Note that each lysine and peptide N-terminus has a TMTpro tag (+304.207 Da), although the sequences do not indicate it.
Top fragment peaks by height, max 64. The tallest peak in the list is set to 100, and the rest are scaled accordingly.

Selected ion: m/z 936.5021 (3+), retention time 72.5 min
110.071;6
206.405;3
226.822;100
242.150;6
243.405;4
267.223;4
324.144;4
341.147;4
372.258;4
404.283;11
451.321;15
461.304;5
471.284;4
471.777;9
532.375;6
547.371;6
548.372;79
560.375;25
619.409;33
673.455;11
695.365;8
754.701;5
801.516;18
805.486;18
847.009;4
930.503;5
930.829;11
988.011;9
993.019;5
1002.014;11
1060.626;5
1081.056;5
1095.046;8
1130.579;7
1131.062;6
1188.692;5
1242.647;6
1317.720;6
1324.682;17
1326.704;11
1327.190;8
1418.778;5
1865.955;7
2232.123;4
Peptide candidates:
  VGVLQGTTQETFGNEHWAPK (99%)
PTMs: only the fixed ones
Elemental formula: C114[13C]14H197N29[15N]4O37
Precursor mass error: -1.9 ppm
Intensity explained: 62%
Bonds covered: 15 of 19
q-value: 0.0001
Stretches of unproven order: G6-T8, G13-E15
Assigned peaks: 110.071 = Imm-H, 242.150 = internal LQ, 324.144 = internal HW, 404.283 = b1, 451.321 = y1, 461.304 = b2, 471.777 = y5++, 532.375 = a3, 548.372 = y2, 560.375 = b3, 619.409 = y3, 673.455 = b4, 695.365 = y9++, 801.516 = b5, 805.486 = y4, 930.503 = precursor-H2O+++, 930.829 = precursor-NH3+++, 1002.014 = b16++, 1060.626 = b8, 1095.046 = b17++, 1130.579 = b18++, 1188.692 = b9, 1242.647 = y8, 1317.720 = b10, 1418.778 = b11, 1865.955 = b15

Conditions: Enzymatic digestion was performed using trypsin. Instrument of acquisition: Orbitrap Fusion Lumos.